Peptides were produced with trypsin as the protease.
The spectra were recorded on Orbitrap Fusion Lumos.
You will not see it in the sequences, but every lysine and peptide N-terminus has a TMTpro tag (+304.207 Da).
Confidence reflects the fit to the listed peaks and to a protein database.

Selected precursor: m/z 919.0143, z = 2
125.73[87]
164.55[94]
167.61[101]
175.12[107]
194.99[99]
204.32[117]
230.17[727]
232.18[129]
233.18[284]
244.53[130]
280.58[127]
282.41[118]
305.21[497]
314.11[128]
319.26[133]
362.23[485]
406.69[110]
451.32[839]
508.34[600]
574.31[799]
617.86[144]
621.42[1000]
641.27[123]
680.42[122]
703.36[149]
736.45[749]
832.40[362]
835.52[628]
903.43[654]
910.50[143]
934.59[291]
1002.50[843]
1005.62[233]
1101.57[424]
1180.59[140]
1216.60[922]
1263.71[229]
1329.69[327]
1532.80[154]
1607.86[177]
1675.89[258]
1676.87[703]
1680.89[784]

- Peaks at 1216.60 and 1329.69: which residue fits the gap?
  The gap is 113.09, which matches leucine or isoleucine (L/I), residue mass 113.08.

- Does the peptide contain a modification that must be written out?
  Modifications to report: none.

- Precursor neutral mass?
  The value is 1836.014 Da, the product of (m/z − 1.00728) and 2.

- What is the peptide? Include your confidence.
  #1 GPDEEAVVDLGK, 99%

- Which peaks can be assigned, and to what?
  621.42 y_3 | 1216.60 b_9 | 1002.50 b_7 | 451.32 y_1 | 574.31 b_3 | 736.45 y_4 | 903.43 b_6 | 835.52 y_5 | 508.34 y_2 | 305.21 intact tag | 362.23 b_1 | 1101.57 b_8 | 832.40 b_5 | 1329.69 b_10 | 934.59 y_6 | 1005.62 y_7 | 1263.71 y_9 | 703.36 b_4 | 910.50 p-17^2 | 641.27 PDEEAV internal

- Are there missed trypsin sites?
  None were missed.

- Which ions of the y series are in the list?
  y1, y2, y3, y4, y5, y6, y7 and y9.

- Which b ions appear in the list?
  b1, b3, b4, b5, b6, b7, b8, b9 and b10.

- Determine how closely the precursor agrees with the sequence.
  A theoretical m/z of 919.0136 puts the error at +0.8 ppm.